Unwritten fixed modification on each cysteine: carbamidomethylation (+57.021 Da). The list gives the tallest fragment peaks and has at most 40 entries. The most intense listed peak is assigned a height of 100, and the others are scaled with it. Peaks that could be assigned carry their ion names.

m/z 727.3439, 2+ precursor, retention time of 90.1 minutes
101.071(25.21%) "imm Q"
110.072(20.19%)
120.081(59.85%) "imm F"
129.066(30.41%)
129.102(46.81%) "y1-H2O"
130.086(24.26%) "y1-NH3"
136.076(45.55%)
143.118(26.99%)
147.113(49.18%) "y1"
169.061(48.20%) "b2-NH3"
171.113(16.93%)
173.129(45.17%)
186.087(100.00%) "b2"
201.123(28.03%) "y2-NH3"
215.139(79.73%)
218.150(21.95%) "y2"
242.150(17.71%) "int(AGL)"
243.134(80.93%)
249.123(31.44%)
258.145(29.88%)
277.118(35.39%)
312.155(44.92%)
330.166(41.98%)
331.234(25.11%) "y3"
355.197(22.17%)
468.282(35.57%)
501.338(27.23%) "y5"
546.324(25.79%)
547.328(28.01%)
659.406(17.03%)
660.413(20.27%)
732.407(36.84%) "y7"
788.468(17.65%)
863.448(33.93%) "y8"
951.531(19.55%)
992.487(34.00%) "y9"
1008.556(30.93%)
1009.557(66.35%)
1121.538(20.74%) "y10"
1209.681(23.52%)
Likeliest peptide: GQFEEMCAGLLAK, probability 0.99
Modified residues: only the fixed ones | Molecular formula: C62H100N16O20S2 | Precursor error: -0.6 ppm | Explained intensity: 42% | Cleavages seen: 9 of 12 | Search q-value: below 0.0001

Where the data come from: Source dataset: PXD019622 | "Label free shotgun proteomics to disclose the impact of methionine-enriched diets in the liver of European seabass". Sample source (organism): Dicentrarchus labrax. Sample conditions: material: liver; time: 85 days of feeding. Protease for the digest: trypsin. Note that the instrument was Q Exactive.